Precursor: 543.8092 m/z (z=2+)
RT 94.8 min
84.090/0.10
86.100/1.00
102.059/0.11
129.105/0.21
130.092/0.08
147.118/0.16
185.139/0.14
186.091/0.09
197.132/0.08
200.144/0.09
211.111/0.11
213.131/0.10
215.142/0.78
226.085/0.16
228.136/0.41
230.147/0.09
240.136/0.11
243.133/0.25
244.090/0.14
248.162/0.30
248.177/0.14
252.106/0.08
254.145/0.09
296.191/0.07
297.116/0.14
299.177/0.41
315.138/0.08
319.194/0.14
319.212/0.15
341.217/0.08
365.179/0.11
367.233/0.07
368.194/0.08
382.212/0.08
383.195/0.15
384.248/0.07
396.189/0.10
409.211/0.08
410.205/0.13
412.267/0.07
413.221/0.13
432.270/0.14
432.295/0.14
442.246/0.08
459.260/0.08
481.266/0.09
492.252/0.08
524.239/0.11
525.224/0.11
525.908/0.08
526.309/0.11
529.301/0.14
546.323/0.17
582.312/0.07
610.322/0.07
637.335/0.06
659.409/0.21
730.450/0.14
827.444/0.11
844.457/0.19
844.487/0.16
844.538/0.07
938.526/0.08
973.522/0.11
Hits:
- IENALNLATK, very high, 99%
PTMs: none; Precursor error: -3.9 ppm; Bond coverage: 7 of 9; Precursor neutral mass: 1085.604 Da
Annotated peaks: a2 215.142, y2-18 230.147, b2 243.133, y2 248.162, y3 319.194, internal LNL 341.217, b4-18 410.205, y5-17 529.301, y5 546.323, b6-18 637.335, y6 659.409, y7 730.450, y8 844.487, y9 973.522

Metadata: Sample conditions: organism: Helicobacter pylori. Proteins were digested with trypsin.